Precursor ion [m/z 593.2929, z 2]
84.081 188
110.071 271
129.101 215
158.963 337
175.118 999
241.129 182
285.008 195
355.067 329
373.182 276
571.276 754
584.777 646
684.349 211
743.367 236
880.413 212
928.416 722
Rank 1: TRDEIQHMR [99%]
Mods: none
Elemental formula: C47H80N18O16S
Calculated mass: 1184.5720 Da
Mass error: -0.7 ppm
Bond coverage: 7 of 8
Source protein: Pyruvate dehydrogenase E1 component subunit alpha, mitochondrial (PDA1, P16387)
Observed mass: 1184.571 Da
Order not fixed by the main ion series: T1-R2
Explained peaks:
m/z 110.071: imm(H)
m/z 175.118: y1
m/z 241.129: b2-17
m/z 373.182: b3
m/z 571.276: y4
m/z 584.777: precursor-17^2
m/z 684.349: y5
m/z 743.367: b6
m/z 880.413: b7
m/z 928.416: y7

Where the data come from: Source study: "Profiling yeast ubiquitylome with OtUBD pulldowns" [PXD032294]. Origin (species): Saccharomyces cerevisiae. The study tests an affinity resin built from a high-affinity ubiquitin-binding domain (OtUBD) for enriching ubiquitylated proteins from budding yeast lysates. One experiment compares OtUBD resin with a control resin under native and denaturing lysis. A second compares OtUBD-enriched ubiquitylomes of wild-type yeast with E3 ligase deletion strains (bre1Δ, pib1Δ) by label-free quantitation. Sample conditions: material: whole cell lysate, affinity pulldown eluate; medium: YPD; time: mid-exponential phase. The digest was prepared with trypsin. Data acquired on Q Exactive.